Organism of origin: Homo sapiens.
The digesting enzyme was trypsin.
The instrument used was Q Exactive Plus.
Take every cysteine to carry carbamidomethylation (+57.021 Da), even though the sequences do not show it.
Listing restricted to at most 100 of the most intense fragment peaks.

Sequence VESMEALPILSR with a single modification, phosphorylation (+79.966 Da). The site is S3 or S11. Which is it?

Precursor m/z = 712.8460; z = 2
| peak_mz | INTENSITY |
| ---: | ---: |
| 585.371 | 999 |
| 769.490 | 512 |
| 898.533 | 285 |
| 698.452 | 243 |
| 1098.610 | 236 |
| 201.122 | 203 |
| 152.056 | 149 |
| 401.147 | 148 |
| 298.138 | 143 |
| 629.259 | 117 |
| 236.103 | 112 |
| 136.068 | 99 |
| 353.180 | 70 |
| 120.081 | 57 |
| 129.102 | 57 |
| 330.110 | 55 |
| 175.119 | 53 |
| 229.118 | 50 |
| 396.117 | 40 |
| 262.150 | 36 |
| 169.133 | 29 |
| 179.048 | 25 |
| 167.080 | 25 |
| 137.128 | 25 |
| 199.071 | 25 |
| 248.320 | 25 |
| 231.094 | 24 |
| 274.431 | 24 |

The modification sits at S3, so the peptide is VES[Phospho]MEALPILSR. y5 at 585.371, y7 at 769.490 and y8 at 898.533 can be explained by S3 but not by S11.

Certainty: 0.99
Ion assignments: 175.12: y1; 201.12: a2; 229.12: b2; 262.15: y2; 298.14: b3-H3PO4; 396.12: b3; 585.37: y5; 629.26: b6-H3PO4; 698.45: y6; 769.49: y7; 898.53: y8